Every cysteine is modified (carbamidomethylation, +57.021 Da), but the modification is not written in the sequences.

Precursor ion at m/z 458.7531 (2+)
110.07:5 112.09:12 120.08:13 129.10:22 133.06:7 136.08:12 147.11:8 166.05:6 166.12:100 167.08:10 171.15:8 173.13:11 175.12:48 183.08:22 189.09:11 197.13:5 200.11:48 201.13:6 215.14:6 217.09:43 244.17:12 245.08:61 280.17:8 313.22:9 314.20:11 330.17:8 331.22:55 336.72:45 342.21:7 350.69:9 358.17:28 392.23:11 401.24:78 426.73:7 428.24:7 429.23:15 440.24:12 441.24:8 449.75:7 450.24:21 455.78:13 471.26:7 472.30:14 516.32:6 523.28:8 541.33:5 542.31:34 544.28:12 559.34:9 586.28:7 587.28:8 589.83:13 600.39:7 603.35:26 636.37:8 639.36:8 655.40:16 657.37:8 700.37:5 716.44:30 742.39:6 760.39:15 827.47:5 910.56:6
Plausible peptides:
  DEILDRR | firm, 98%
Elemental formula: C37H65N13O14
Monoisotopic mass: 915.4774 Da
Source protein: DNA-directed RNA polymerase subunit beta (rpoB, A0A1D2JV75)
Identified fragments:
175.12	y1
331.22	y2
559.34	y4
280.17	y4(2+)
336.72	y5(2+)
401.24	y6(2+)
245.08	b2
358.17	b3
471.26	b4
586.28	b5
742.39	b6
313.22	y2-18
314.20	y2-17
428.24	y3-18
429.23	y3-17
541.33	y4-18
542.31	y4-17
655.40	y5-17
392.23	y6-18(2+)
217.09	a2
330.17	a3
449.75	precursor-18(2+)
450.24	precursor-17(2+)
342.21	int(ILD)
112.09	R-17 immonium

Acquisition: Conditions of this sample: material: bacterial cells; medium: meat simulation medium; time: exponential growth phase. Peptides were produced with trypsin as the protease. Acquisition: HCD on Q Exactive HF-X.